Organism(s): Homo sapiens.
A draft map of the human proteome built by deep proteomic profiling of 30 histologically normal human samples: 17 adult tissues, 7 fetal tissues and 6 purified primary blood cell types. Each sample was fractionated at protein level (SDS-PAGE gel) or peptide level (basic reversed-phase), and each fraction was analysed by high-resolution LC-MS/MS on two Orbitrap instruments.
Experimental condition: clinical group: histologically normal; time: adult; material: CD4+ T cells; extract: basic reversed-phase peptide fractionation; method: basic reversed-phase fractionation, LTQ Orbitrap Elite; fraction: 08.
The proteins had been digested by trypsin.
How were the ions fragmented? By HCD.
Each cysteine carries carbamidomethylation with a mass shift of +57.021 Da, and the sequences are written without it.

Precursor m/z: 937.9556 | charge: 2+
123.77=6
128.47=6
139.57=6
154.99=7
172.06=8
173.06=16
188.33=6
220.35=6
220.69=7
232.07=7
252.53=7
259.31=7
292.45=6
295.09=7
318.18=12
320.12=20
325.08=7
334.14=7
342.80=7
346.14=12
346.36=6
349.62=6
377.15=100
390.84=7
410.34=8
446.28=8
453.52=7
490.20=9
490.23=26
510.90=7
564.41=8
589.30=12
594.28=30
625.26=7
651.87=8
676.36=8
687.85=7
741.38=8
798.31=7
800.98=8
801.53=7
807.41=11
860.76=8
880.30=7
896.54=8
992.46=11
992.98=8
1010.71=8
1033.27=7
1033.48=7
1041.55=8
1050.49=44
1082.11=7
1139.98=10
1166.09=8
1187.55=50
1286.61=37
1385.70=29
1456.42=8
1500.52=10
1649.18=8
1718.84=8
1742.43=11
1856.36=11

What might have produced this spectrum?
(+43.01)-EFGIVVHNEMTELTGR (confidence 99%)

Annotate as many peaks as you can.
173.06: b1, 318.18: internal-FGI, 320.12: b2, 377.15: b3, 446.28: y4, 490.23: b4, 589.30: b5, 594.28: y10^2+, 676.36: y6, 741.38: y13-17^2+, 807.41: y7, 1033.48: y9-17, 1050.49: y9, 1187.55: y10, 1286.61: y11, 1385.70: y12

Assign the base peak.
The peak at m/z 377.15 is b3: the first 3 residues (EFG), charge 1+.

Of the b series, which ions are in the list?
b1, b2, b3, b4 and b5.

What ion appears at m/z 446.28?
Assignment for m/z 446.28: y4, i.e. the last 4 residues (LTGR), charge 1+.